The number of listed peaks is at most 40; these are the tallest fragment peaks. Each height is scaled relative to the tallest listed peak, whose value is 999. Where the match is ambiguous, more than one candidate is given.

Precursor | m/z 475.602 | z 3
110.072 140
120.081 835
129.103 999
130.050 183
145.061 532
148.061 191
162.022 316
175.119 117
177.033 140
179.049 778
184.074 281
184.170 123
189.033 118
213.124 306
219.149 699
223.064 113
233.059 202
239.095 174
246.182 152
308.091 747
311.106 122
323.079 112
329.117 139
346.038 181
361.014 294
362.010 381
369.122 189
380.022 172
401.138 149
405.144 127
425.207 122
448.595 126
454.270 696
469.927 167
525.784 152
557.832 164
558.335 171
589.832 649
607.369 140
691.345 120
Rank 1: FVKKEKKM(ox)KNE 75%; alternatively FVKEDVRKFKE 10%
Assignments for the first candidate: 120.081 imm F, 219.149 a2, 454.270 precursor-CH4SO+++, 589.832 y9++, 148.061 y1, 130.050 y1-H2O, 558.335 y9-CH4SO++ 13C, 469.927 precursor-NH3+++, 557.832 y9-CH4SO++, 525.784 y8++

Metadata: The sample originates from Mus musculus. Peptidome map of seven metabolically active mouse tissues (liver, muscle, ileum, brain, pancreas, epididymal and subcutaneous fat) from four diabetes-research mouse groups: leptin receptor-deficient db/db versus db/+ on C57BL/KS, and C57BL/6J on low-fat versus high-fat diet, with 12 animals per group. The data were used to train a machine learning model that ranks candidate bioactive peptides, some of which were then tested for function. Enzyme: none (no digestion step). The spectra were recorded with HCD fragmentation.